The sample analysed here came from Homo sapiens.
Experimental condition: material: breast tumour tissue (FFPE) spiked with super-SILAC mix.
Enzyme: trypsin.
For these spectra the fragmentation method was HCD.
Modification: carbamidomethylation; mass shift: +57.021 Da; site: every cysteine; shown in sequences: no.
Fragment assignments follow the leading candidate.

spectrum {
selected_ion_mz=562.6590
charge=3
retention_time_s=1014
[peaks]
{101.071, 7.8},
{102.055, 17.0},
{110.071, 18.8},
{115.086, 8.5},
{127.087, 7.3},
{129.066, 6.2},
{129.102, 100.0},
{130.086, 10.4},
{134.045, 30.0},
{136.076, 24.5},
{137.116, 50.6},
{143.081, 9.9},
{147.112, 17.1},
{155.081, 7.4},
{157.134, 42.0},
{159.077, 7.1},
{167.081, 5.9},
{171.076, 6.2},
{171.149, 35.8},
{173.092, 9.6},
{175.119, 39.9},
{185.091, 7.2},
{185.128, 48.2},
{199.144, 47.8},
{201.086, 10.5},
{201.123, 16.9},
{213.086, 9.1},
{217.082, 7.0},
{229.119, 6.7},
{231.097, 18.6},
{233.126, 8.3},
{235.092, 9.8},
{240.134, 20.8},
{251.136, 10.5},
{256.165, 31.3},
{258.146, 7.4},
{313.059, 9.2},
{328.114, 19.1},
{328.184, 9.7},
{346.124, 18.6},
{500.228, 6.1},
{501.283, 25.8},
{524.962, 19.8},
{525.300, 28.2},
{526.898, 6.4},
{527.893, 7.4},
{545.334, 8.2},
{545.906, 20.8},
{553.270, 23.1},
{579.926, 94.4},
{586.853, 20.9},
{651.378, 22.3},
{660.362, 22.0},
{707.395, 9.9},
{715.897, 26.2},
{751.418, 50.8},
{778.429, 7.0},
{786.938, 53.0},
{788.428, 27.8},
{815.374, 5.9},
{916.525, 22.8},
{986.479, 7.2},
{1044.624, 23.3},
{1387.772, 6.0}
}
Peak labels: 175.119 y1 +R; 545.334 y4 +ELK; 660.362 y5 +D; 788.428 y6 +Q; 916.525 y7 +K; 1044.624 y8 +K; 586.853 y9^2+ +K; 651.378 y10^2+ +E; 715.897 y11^2+ +E; 751.418 y12^2+ +A; 501.283 y12^3+; 786.938 y13^2+ +A; 524.962 y13^3+; 185.128 b2 +IA; 256.165 b3 +A; 707.395 y11-NH3^2+; 778.429 y13-NH3^2+; 157.134 a2; 101.071 imm. Q; 102.055 imm. E; 525.300 y13^3+ isotope
Interpretation: IAAEEKKKQDELKR 0.99
Modified residues: none
Formula: C72H128N22O24
Precursor error: +4.7 ppm
Matched intensity: 42%
Bonds covered: 11 of 13
Protein: ATP synthase F(0) complex subunit e, mitochondrial (ATP5ME, P56385)
Location: 43-56